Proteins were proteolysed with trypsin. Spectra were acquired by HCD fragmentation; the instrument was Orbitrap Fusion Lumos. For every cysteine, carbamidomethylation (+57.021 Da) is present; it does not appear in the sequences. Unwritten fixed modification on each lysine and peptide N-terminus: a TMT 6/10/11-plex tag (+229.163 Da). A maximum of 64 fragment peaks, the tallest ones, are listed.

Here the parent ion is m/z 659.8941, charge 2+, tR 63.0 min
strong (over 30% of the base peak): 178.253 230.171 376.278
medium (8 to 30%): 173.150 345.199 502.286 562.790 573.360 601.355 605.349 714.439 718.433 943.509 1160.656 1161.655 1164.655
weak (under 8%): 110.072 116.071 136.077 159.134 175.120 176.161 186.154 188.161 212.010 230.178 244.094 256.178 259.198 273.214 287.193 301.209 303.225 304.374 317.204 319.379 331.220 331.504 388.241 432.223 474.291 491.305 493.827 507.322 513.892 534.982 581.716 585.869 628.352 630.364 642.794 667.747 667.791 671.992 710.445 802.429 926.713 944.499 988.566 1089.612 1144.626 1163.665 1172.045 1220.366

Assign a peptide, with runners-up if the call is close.
  TGNVINDK, probability 99%

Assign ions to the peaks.
230.171 → whole tag
303.225 → a1
331.220 → b1
376.278 → y1
388.241 → b2
474.291 → a3
491.305 → y2
502.286 → b3
573.360 → a4
601.355 → b4
605.349 → y3
714.439 → b5
718.433 → y4
943.509 → b7
988.566 → y7

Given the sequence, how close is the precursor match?
The m/z calculates to 659.8902, so the error is +5.9 ppm.

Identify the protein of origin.
Cupin 2 conserved barrel domain protein (Dhaf_4683, B8FXS9), residues 109 to 116.

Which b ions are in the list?
b1, b2, b3, b4, b5 and b7.

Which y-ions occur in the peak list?
y1, y2, y3, y4 and y7.